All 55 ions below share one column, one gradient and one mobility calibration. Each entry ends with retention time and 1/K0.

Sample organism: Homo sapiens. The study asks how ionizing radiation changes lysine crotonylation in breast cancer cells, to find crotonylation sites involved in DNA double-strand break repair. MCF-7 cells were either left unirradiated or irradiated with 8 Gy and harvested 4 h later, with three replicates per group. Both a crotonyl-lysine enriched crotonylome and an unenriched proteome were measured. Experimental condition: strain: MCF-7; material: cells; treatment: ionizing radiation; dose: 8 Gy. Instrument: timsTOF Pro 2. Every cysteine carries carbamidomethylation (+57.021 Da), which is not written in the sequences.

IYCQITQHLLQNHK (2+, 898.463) RT 23.5 min; 1/K0 = 1.164
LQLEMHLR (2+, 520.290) RT 26.2 min; 1/K0 = 0.881
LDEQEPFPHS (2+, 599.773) RT 21.3 min; 1/K0 = 0.912
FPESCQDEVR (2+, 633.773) RT 10.6 min; 1/K0 = 0.949
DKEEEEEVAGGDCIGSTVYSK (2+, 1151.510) RT 25.1 min; 1/K0 = 1.224
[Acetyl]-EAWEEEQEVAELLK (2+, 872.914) RT 38.2 min; 1/K0 = 1.164
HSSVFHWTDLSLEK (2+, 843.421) RT 39.2 min; 1/K0 = 1.097
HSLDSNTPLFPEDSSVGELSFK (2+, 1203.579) RT 58.5 min; 1/K0 = 1.292
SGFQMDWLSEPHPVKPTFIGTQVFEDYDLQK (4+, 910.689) RT 77.2 min; 1/K0 = 0.966
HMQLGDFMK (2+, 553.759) RT 28.1 min; 1/K0 = 0.894
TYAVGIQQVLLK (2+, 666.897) RT 51.5 min; 1/K0 = 0.987
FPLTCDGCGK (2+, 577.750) RT 16.6 min; 1/K0 = 0.888
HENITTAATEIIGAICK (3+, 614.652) RT 60.7 min; 1/K0 = 0.927
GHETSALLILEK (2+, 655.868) RT 31.5 min; 1/K0 = 0.965
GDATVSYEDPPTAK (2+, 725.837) RT 14.0 min; 1/K0 = 0.995
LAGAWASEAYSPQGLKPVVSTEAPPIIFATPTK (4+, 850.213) RT 74.6 min; 1/K0 = 1.104
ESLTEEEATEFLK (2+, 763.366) RT 47.4 min; 1/K0 = 1.026
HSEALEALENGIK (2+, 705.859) RT 31.0 min; 1/K0 = 0.991
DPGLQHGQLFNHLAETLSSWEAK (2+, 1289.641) RT 71.2 min; 1/K0 = 1.341
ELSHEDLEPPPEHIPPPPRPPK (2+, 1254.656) RT 28.3 min; 1/K0 = 1.302
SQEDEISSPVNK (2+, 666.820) RT 10.7 min; 1/K0 = 0.958
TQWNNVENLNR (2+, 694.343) RT 21.3 min; 1/K0 = 0.964
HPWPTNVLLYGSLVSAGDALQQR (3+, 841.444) RT 74.6 min; 1/K0 = 1.118
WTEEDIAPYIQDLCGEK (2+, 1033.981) RT 68.1 min; 1/K0 = 1.188
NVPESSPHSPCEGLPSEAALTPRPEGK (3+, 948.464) RT 28.0 min; 1/K0 = 1.164
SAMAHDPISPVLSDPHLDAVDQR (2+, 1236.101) RT 43.3 min; 1/K0 = 1.299
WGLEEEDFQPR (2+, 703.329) RT 43.8 min; 1/K0 = 0.990
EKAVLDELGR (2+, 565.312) RT 30.3 min; 1/K0 = 0.916
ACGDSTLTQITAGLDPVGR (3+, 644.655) RT 59.5 min; 1/K0 = 0.932
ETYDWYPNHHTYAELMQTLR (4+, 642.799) RT 56.8 min; 1/K0 = 0.844
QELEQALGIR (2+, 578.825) RT 33.6 min; 1/K0 = 0.903
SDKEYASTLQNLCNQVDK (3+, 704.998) RT 35.1 min; 1/K0 = 0.941
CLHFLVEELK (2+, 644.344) RT 42.2 min; 1/K0 = 0.997
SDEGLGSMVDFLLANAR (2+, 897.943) RT 84.8 min; 1/K0 = 1.132
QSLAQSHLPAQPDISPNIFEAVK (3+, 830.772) RT 59.2 min; 1/K0 = 0.987
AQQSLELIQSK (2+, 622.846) RT 22.2 min; 1/K0 = 0.942
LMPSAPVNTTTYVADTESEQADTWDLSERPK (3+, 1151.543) RT 55.8 min; 1/K0 = 1.229
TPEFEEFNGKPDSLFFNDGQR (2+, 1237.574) RT 57.1 min; 1/K0 = 1.302
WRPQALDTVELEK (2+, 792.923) RT 35.2 min; 1/K0 = 1.056
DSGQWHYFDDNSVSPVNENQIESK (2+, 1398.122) RT 46.2 min; 1/K0 = 1.327
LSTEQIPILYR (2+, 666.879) RT 49.2 min; 1/K0 = 0.966
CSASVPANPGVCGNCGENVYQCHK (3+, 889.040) RT 18.5 min; 1/K0 = 0.970
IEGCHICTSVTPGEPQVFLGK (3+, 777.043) RT 42.8 min; 1/K0 = 0.934
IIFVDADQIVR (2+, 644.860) RT 54.0 min; 1/K0 = 0.957
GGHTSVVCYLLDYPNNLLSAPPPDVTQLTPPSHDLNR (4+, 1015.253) RT 78.5 min; 1/K0 = 0.948
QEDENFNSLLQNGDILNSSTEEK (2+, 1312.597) RT 60.8 min; 1/K0 = 1.317
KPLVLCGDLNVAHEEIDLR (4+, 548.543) RT 46.9 min; 1/K0 = 0.876
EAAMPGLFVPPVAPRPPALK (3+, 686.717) RT 63.6 min; 1/K0 = 0.864
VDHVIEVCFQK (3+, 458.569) RT 25.7 min; 1/K0 = 0.769
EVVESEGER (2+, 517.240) RT 1.2 min; 1/K0 = 0.843
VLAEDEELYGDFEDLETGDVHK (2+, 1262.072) RT 62.0 min; 1/K0 = 1.320
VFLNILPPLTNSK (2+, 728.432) RT 71.4 min; 1/K0 = 1.041
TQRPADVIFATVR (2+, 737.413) RT 35.6 min; 1/K0 = 1.037
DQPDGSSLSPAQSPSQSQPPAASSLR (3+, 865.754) RT 28.8 min; 1/K0 = 0.933
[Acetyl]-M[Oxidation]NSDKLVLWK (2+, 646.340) RT 38.3 min; 1/K0 = 1.005